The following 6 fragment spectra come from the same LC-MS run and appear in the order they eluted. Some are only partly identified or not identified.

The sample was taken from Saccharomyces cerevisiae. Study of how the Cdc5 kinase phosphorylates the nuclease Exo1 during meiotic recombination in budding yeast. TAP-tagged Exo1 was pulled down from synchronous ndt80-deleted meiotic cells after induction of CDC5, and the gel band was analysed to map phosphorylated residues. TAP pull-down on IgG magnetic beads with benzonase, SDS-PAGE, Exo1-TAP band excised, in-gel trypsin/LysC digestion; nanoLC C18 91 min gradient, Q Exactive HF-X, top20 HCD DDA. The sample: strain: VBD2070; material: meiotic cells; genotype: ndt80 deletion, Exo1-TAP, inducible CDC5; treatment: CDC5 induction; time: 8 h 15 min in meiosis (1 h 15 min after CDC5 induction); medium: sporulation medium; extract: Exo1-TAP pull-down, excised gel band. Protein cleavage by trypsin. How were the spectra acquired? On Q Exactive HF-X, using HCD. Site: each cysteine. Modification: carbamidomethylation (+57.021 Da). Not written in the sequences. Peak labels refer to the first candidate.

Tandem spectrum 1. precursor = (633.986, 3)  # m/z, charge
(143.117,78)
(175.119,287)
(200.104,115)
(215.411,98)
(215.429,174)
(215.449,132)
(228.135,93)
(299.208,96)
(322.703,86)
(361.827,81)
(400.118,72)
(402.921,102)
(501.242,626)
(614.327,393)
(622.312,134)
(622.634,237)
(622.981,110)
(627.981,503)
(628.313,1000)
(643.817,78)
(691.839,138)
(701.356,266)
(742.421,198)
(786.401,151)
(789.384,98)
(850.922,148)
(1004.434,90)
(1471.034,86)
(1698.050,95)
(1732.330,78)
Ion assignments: 175.12 y1, 501.24 y4, 614.33 y5, 742.42 y6, 701.36 y12²⁺, 786.40 y14²⁺, 850.92 y15²⁺, 200.10 b2, 643.82 b12²⁺, 1004.43 b10-NH3, 691.84 b13-NH3²⁺, 627.98 precursor-H2O³⁺, 628.31 precursor-NH3³⁺
Match: QAEGIHAAENHKIPNDR (90%)
Intensity explained: 68%
Cleavages seen: 7 of 16
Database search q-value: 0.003

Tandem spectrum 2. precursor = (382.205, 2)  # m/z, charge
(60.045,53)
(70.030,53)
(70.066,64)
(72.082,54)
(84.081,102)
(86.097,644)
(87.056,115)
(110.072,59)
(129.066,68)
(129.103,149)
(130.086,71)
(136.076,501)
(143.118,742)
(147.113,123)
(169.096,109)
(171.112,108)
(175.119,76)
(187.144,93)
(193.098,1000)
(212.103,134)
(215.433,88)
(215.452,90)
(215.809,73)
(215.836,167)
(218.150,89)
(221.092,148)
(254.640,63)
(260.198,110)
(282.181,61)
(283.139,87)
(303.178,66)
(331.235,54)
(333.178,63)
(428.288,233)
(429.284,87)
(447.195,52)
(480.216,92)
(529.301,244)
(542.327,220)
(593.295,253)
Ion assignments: 147.11 y1, 218.15 y2, 333.18 y3, 480.22 y4, 593.30 y5, 171.11 b2, 129.10 y1-H2O, 130.09 y1-NH3, 529.30 y5-CH4SO, 143.12 a2, 84.08 immonium K-NH3, 86.10 immonium L/I
Match: GIIM(ox)DAK (90%)
Intensity explained: 40%
Cleavages seen: 5 of 6
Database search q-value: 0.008

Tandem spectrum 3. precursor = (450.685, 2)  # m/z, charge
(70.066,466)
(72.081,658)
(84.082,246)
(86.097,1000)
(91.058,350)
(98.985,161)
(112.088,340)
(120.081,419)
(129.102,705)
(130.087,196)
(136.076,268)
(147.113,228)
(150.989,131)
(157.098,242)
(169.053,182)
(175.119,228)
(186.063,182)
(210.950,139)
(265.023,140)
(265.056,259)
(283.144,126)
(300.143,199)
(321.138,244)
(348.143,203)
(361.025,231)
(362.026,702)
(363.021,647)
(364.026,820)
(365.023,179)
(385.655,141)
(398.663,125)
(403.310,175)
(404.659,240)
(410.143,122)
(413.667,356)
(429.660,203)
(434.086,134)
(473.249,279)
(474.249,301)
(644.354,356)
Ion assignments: -
Match: unassigned

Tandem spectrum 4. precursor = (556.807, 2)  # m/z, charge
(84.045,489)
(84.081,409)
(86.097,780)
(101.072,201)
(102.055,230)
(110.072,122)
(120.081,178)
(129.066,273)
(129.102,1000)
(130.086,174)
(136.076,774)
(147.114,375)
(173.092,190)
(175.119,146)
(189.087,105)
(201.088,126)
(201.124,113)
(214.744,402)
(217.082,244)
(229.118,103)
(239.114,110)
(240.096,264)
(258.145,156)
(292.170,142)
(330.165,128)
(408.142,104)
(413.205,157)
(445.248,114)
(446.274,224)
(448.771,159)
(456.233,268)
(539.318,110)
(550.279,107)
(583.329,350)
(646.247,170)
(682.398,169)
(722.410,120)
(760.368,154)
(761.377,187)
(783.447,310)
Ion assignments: 175.12 y1, 446.27 y4, 583.33 y5, 292.17 y5²⁺, 682.40 y6, 783.45 y7, 448.77 y8²⁺, 217.08 b2, 330.17 b3, 413.21 b4-H2O, 189.09 a2, 86.10 immonium L/I, 110.07 immonium H
Match: TDLTVHGLTR (95%)
Intensity explained: 31%
Cleavages seen: 6 of 9
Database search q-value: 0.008

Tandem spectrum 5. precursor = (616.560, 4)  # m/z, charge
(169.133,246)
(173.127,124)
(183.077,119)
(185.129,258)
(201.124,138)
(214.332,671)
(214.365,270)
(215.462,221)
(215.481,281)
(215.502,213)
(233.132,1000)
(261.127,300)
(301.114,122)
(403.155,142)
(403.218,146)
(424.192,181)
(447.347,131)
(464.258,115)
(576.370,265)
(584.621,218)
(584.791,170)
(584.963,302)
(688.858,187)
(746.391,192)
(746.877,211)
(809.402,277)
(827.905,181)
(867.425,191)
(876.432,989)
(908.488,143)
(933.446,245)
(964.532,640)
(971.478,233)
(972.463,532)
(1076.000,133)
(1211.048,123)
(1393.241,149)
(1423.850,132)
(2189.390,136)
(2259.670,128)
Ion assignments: 964.53 y8, 688.86 y11²⁺, 746.39 y12²⁺, 827.91 y13²⁺, 876.43 y14²⁺, 584.62 y14³⁺, 933.45 y15²⁺, 185.13 b2, 809.40 b8, 972.46 b9, 867.43 y14-H2O²⁺, 301.11 QGD internal
Match: IAQGDLNPYDFHQPLANREHK (90%)
Intensity explained: 39%
Cleavages seen: 7 of 20
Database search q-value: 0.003

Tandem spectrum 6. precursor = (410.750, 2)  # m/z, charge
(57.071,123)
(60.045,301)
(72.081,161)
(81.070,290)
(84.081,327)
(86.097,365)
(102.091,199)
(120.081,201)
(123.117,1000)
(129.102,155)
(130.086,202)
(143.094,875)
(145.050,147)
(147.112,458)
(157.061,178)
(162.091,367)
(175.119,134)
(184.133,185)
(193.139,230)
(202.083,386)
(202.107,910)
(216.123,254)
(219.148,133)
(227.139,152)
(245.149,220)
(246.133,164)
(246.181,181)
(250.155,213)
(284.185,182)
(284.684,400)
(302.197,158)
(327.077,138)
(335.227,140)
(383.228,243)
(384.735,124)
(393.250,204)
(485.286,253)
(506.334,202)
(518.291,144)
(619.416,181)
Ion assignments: 147.11 y1, 246.18 y2, 393.25 y3, 506.33 y4, 619.42 y5, 202.08 b2, 129.10 y1-H2O, 130.09 y1-NH3, 60.05 a1, 72.08 immonium V, 84.08 immonium K-NH3, 86.10 immonium L/I, 120.08 immonium F
Match: SNLLFVK (90%)
Intensity explained: 31%
Cleavages seen: 5 of 6
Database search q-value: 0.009